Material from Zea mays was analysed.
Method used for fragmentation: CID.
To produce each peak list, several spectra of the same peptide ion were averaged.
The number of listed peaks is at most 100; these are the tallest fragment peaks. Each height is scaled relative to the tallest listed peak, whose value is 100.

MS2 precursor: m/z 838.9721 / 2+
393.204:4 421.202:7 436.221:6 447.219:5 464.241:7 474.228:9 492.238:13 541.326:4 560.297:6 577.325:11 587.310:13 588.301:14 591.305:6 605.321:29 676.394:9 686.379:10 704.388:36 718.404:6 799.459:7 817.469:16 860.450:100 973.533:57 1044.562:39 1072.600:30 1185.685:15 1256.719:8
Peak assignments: 393.204 a4, 421.202 b4, 436.221 y4, 464.241 a5, 474.228 b5-H2O, 492.238 b5, 577.325 a6, 587.310 b6-H2O, 605.321 b6, 676.394 a7, 686.379 b7-H2O, 704.388 b7, 799.459 b8-H2O, 817.469 b8, 860.450 y8, 973.533 y9, 1072.600 y10, 1185.685 y11, 1256.719 y12
Candidate sequences:
  GSLYALVLPVLDGGFR (confidence 0.90)
Mods: none; Theoretical neutral mass: 1675.9297 Da; Matched intensity: 83%